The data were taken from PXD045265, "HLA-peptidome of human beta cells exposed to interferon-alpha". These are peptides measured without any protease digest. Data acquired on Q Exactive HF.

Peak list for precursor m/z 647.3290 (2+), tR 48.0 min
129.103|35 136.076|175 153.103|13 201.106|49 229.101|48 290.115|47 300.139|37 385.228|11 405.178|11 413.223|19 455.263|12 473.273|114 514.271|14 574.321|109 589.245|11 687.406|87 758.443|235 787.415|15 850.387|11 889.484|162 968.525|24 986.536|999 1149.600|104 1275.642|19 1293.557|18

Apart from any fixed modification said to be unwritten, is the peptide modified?
The answer is no.

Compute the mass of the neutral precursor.
By the relation M = (m/z − 1.00728) × 2, M is 1292.643 Da.

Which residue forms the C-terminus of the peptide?
Residue: lysine (K).

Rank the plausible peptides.
GSYPMAITPTQK
Reliability: 99%
Lower-ranked matches: n/a

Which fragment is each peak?
473.273 y4, 574.321 y5, 687.406 y6, 758.443 y7, 889.484 y8, 986.536 y9, 1149.600 y10, 405.178 b4, 129.103 y1-H2O, 455.263 y4-H2O, 968.525 y9-H2O, 290.115 b3-H2O, 589.245 b6-H2O, 201.106 int(PM-CO), 229.101 int(PM), 300.139 int(PMA), 413.223 int(PMAI), 514.271 int(PMAIT), 136.076 imm Y

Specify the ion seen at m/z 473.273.
m/z 473.273 is labelled y4, which refers to the last 4 residues (PTQK), charge 1+.

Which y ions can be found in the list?
y4, y5, y6, y7, y8, y9 and y10.